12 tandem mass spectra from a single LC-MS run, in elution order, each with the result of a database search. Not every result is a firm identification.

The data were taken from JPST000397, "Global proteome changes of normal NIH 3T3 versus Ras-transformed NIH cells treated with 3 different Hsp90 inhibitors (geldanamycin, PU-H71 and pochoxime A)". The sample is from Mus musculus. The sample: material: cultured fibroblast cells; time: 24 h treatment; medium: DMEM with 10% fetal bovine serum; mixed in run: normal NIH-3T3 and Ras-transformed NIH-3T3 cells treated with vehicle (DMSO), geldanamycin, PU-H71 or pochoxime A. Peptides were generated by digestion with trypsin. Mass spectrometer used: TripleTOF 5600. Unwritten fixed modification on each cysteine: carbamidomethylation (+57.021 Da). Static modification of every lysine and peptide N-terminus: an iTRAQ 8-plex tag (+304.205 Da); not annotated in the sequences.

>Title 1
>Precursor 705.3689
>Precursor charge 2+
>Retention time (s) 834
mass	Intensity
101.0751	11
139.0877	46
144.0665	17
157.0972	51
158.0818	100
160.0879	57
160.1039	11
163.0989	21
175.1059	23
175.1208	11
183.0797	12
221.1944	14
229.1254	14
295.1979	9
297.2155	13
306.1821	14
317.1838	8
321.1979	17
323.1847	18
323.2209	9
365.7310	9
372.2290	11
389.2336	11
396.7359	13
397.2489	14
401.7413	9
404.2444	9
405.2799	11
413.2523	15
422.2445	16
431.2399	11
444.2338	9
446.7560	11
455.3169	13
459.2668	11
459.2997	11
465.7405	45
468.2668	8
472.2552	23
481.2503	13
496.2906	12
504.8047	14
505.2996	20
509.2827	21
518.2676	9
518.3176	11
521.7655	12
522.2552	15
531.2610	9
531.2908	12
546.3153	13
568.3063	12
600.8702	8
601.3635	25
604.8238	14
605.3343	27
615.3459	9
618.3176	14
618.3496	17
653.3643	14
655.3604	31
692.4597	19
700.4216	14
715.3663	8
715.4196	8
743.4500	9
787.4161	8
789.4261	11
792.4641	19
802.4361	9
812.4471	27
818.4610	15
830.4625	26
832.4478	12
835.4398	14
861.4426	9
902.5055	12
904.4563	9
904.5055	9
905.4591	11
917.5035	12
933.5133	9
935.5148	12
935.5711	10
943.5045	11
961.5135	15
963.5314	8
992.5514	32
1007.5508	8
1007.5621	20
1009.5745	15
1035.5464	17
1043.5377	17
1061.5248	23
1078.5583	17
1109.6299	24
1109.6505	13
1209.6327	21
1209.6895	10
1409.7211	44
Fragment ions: -
Candidates, best first: no confident match
Measured neutral mass: 1408.723 Da

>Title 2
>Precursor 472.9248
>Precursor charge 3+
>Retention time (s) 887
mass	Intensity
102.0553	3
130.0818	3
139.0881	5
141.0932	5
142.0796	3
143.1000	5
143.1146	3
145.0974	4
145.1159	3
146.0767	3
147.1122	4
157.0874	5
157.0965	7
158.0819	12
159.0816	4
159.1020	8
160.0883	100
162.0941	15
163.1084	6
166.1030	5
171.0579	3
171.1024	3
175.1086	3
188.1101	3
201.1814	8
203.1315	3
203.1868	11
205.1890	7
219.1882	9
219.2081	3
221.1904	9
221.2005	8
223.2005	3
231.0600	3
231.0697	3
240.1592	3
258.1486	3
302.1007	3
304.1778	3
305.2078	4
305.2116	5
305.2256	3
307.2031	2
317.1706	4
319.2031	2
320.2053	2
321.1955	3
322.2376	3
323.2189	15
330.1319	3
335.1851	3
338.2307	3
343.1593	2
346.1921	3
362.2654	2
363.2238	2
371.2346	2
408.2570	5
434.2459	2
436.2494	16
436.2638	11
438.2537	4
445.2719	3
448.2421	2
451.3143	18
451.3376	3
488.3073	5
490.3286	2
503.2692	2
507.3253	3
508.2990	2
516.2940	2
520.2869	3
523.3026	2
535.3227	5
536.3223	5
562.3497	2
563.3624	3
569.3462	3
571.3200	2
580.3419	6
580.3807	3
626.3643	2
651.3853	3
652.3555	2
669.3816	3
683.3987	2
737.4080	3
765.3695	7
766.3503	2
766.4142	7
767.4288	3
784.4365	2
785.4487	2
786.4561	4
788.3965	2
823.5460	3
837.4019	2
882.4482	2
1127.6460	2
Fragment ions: 451.3143 = y1+, 767.4288 = y5+, 882.4482 = y6+, 436.2494 = b1+, 535.3227 = b2+, 765.3695 = b4+, 490.3286 = y2-H2O+, 408.2570 = a1+, 507.3253 = a2+, 305.2116 = intact tag
Candidates, best first:
1) MVDDGSGK, 0.65
Measured neutral mass: 1415.753 Da

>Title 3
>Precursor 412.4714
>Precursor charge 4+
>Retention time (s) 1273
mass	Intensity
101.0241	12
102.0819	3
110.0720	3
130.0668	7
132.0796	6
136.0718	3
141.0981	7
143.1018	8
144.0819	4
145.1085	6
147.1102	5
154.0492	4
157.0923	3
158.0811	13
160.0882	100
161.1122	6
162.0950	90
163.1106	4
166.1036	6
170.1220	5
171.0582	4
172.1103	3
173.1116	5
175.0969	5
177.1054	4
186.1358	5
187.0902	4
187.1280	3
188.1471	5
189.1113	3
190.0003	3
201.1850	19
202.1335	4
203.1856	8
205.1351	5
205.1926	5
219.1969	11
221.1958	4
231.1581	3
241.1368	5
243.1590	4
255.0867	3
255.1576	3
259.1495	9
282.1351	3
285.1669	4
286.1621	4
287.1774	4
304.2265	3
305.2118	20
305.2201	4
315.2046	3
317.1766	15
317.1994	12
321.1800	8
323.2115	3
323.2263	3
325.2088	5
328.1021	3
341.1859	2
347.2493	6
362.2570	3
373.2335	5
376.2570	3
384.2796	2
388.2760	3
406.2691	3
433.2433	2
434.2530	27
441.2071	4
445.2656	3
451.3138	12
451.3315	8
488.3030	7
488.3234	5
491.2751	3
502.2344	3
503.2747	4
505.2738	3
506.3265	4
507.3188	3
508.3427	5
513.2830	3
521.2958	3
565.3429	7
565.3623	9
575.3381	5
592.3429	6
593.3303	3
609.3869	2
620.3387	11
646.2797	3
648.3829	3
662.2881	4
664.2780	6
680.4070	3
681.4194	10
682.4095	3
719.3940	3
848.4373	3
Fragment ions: 451.3138 = y1+, 508.3427 = y2+, 565.3623 = y3+, 434.2530 = b1+, 620.3387 = b2+, 719.3940 = b3+, 848.4373 = b4+, 505.2738 = y7-H2O++, 592.3429 = a2+, 305.2118 = intact tag
Candidates, best first:
1) EWVESM[Oxidation]GGK, 0.90
Chemical formula: C58[13C]14H115N17[15N]2O22S
Measured neutral mass: 1645.856 Da

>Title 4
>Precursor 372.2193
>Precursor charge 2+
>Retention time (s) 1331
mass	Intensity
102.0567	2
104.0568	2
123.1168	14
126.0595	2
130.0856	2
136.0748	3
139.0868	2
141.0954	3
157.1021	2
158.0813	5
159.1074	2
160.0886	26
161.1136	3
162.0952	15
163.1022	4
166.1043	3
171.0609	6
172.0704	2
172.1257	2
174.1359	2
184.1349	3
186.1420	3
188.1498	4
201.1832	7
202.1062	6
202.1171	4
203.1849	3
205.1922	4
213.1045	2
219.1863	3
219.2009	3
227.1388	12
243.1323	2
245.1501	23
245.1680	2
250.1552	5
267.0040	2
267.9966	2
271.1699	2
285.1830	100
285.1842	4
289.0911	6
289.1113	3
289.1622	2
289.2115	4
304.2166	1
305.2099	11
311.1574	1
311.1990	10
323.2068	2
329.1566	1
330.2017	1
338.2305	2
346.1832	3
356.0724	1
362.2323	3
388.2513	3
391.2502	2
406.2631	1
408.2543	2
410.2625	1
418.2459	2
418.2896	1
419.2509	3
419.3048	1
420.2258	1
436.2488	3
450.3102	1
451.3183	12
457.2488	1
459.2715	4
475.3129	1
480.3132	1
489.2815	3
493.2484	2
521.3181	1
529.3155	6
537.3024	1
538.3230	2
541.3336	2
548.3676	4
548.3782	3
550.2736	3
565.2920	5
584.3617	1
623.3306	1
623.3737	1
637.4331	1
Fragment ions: -
Candidates, best first: unidentified
Measured neutral mass: 742.424 Da

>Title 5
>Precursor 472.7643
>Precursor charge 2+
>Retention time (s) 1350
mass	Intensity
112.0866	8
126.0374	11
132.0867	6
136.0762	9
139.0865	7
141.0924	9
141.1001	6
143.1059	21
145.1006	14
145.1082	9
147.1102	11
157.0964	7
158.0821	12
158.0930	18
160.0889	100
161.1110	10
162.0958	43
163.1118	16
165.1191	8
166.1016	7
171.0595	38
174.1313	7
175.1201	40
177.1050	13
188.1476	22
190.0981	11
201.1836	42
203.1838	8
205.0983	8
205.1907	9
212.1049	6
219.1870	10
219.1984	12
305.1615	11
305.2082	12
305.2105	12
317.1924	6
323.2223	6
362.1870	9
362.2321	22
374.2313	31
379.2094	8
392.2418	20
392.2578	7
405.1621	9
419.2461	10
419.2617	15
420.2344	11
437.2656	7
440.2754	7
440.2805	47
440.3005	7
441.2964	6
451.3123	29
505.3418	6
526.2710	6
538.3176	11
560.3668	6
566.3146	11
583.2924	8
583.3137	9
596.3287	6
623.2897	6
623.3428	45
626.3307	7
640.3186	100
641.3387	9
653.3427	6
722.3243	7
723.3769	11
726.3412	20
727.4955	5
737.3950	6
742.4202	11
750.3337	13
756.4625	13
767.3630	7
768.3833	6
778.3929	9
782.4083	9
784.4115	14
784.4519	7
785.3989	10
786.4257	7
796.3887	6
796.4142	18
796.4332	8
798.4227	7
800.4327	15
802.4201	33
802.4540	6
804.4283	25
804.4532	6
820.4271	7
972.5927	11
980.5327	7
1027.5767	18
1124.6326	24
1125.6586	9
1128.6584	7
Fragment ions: -
Candidates, best first: not identified
Measured neutral mass: 943.514 Da

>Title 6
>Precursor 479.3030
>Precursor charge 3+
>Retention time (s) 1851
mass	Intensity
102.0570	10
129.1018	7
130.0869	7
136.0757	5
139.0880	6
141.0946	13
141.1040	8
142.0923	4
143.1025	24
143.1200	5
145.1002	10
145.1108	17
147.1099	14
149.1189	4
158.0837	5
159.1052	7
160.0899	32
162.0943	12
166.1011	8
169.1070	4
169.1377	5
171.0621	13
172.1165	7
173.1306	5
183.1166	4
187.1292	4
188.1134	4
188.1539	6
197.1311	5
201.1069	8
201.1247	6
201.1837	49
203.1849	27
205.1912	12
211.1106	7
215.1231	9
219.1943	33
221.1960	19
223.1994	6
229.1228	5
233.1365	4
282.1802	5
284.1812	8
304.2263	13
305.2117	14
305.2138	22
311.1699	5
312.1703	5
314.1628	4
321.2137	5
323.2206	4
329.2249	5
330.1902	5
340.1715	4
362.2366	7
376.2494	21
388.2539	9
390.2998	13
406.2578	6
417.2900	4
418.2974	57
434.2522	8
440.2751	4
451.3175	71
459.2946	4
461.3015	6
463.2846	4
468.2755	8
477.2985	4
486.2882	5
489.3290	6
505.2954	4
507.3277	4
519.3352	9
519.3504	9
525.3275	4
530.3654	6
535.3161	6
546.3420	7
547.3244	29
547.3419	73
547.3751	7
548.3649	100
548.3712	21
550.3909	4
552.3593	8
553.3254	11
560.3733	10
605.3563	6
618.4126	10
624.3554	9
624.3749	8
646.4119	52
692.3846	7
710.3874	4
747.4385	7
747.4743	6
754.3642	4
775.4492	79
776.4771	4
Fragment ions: 451.3175 = y1+, 548.3712 = y2+, 418.2974 = b1+, 547.3419 = b2+, 646.4119 = b3+, 775.4492 = b4+, 390.2998 = a1+, 519.3504 = a2+, 618.4126 = a3+, 305.2138 = intact tag
Candidates, best first:
1) IEVEIPK, 0.80
Measured neutral mass: 1434.887 Da

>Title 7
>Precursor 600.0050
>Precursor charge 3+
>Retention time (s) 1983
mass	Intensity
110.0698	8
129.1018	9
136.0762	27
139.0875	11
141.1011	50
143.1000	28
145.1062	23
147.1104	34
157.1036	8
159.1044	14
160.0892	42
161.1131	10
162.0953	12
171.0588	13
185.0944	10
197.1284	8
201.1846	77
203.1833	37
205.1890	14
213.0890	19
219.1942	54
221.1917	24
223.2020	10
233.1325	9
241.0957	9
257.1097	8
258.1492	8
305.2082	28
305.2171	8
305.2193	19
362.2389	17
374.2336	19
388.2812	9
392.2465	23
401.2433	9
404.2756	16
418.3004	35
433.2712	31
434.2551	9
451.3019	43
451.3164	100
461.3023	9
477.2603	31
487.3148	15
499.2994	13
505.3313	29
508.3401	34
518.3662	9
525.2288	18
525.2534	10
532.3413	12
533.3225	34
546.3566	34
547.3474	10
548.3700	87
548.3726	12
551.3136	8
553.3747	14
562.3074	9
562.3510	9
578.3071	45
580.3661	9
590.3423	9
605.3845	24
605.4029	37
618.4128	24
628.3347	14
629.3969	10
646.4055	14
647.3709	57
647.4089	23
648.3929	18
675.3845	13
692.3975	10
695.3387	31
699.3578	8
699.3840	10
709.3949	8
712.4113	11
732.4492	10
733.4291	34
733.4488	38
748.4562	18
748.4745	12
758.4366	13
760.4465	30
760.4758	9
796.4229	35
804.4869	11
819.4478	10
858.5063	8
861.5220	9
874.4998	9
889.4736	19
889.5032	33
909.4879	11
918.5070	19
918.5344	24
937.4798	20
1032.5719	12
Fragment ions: -
Candidates, best first: not identified
Measured neutral mass: 1796.993 Da

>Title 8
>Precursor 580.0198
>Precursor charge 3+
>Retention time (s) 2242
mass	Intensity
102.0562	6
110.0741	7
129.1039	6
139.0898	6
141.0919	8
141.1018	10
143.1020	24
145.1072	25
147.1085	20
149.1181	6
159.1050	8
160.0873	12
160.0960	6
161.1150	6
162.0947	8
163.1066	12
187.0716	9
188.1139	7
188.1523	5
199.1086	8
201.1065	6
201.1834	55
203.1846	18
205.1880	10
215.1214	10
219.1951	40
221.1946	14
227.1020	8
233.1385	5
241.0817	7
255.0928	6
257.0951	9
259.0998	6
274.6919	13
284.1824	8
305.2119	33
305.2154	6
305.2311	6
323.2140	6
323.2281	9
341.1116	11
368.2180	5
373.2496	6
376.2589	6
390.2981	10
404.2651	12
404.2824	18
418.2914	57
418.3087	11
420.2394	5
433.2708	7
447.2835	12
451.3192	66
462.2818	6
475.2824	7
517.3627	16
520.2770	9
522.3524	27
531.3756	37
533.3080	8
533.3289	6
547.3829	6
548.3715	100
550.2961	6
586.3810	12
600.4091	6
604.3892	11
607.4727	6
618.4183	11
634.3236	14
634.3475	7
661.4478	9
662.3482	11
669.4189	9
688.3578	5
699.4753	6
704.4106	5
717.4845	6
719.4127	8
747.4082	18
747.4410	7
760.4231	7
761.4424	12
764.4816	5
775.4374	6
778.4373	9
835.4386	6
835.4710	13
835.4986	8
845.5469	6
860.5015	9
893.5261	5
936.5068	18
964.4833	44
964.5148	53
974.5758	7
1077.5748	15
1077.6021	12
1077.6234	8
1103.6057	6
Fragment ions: 451.3192 = y1+, 548.3715 = y2+, 274.6919 = y2++, 661.4478 = y3+, 418.2914 = b1+, 531.3756 = b2+, 618.4183 = b3+, 778.4373 = b4+, 835.4710 = b5+, 964.5148 = b6+, 1077.6021 = b7+, 1103.6057 = y7-NH3+, 600.4091 = b3-H2O+, 760.4231 = b4-H2O+, 390.2981 = a1+, 102.0562 = immonium E, 305.2119 = intact tag
Candidates, best first:
1) ILSCGELIPK, 0.95
Chemical formula: C64[13C]14H136N18[15N]2O21S
Measured neutral mass: 1737.038 Da

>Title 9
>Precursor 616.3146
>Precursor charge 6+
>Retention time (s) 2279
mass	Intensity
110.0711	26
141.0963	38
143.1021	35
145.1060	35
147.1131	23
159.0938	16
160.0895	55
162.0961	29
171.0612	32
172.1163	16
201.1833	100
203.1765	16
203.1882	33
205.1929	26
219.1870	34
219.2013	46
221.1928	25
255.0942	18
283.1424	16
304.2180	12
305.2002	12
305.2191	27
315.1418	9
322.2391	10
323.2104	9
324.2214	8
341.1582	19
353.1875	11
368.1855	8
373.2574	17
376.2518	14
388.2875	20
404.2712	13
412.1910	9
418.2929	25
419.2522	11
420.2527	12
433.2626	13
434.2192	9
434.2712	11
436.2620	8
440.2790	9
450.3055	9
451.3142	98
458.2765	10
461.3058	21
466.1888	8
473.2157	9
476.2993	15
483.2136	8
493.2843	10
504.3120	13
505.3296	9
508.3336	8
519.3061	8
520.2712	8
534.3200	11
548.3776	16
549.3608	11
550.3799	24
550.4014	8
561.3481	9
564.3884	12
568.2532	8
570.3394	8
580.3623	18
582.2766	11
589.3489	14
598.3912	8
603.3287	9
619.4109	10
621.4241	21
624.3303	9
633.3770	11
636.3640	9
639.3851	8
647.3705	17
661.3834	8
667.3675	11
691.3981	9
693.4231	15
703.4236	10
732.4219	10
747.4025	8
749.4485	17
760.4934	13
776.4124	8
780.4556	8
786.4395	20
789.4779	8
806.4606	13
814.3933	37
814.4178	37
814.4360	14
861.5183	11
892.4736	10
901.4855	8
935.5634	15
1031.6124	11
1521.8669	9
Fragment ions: -
Candidates, best first: no reliable match
Measured neutral mass: 3691.844 Da

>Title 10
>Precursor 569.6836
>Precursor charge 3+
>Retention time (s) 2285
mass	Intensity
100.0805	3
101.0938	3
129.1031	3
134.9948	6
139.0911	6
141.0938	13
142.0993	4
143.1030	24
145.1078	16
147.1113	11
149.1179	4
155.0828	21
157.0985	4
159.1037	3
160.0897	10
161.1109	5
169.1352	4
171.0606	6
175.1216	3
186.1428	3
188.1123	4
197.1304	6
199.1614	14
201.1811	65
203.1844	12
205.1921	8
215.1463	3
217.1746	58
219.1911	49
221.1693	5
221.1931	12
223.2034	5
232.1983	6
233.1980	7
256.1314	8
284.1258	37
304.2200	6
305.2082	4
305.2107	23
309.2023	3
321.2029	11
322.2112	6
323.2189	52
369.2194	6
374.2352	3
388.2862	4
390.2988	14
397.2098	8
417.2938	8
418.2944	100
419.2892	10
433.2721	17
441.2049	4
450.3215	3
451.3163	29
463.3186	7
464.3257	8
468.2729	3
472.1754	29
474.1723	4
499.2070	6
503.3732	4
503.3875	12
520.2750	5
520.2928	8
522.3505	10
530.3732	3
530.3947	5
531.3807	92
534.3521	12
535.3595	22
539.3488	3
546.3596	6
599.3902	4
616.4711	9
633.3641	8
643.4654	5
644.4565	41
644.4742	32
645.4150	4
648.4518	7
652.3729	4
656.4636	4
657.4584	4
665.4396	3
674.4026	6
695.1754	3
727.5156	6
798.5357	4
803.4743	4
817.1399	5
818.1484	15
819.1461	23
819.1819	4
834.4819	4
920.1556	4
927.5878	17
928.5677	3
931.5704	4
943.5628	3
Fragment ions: -
Candidates, best first: no reliable match
Measured neutral mass: 1706.029 Da

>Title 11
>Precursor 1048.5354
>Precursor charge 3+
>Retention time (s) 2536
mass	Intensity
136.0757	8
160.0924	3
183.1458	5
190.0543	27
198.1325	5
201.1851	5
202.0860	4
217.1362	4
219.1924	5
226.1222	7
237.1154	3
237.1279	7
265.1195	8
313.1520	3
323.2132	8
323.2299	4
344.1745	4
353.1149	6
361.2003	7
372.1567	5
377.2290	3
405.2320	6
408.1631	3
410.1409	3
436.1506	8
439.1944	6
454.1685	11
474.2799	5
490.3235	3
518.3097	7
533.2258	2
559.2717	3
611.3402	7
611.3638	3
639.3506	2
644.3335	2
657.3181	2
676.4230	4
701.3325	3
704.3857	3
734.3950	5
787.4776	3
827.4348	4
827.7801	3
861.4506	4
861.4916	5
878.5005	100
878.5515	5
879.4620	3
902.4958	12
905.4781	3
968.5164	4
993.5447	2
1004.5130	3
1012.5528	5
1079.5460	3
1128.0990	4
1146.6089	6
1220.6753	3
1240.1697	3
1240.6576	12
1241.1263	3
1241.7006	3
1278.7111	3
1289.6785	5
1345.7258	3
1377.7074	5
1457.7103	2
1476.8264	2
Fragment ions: -
Candidates, best first: no peptide assigned
Measured neutral mass: 3142.584 Da

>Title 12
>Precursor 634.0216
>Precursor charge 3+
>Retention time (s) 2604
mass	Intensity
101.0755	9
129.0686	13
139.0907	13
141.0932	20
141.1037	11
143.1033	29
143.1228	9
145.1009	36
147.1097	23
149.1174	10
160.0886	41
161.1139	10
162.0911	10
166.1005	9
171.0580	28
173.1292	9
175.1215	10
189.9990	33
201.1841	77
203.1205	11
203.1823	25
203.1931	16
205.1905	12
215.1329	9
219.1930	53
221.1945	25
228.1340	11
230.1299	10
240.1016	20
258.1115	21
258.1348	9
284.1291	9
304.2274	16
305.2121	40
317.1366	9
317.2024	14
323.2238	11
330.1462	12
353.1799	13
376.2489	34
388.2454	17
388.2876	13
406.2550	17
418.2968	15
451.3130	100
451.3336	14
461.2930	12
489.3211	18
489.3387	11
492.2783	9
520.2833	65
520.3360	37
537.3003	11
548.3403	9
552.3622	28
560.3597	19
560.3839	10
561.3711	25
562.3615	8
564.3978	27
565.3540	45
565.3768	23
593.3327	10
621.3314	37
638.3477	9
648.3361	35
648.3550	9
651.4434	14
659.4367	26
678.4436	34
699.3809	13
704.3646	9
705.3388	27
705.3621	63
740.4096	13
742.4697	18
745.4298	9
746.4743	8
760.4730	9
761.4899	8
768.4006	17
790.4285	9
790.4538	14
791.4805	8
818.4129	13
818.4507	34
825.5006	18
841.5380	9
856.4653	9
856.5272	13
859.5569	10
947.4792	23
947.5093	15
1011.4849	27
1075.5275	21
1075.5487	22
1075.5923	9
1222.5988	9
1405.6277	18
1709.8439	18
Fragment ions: -
Candidates, best first: not identified
Measured neutral mass: 1899.043 Da